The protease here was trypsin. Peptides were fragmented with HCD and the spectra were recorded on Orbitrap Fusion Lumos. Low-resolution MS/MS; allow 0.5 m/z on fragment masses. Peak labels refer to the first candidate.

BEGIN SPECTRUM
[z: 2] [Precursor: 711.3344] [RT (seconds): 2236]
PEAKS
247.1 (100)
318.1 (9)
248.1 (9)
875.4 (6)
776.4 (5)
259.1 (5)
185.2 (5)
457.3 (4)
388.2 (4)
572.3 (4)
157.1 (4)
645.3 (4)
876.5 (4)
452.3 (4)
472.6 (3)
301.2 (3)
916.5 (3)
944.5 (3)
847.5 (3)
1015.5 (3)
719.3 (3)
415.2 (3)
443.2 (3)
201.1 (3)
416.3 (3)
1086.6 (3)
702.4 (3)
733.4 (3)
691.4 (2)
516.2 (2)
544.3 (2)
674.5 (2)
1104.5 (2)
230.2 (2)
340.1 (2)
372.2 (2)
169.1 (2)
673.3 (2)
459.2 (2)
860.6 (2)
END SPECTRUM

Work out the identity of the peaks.
157.1 [a2]; 185.2 [b2]; 230.2 [y2-NH3]; 247.1 [y2]; 318.1 [y3]; 372.2 [y4-NH3]; 415.2 [a4]; 443.2 [b4]; 544.3 [a5]; 572.3 [b5]; 691.4 [a6]; 719.3 [b6]; 776.4 [b7]; 847.5 [a8]; 875.4 [b8]; 876.5 [b8 isotope]; 944.5 [b9-H2O]; 1015.5 [b10-H2O]; 1086.6 [b11-H2O]; 1104.5 [b11]

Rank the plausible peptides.
1. ALEEEFGVSAAAPM: near certain

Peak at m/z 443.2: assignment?
Ion: b4. m/z: 443.2. Corresponds to the first 4 residues (ALEE), charge 1+.

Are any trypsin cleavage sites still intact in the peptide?
No.

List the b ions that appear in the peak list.
b2, b4, b5, b6, b7, b8 and b11.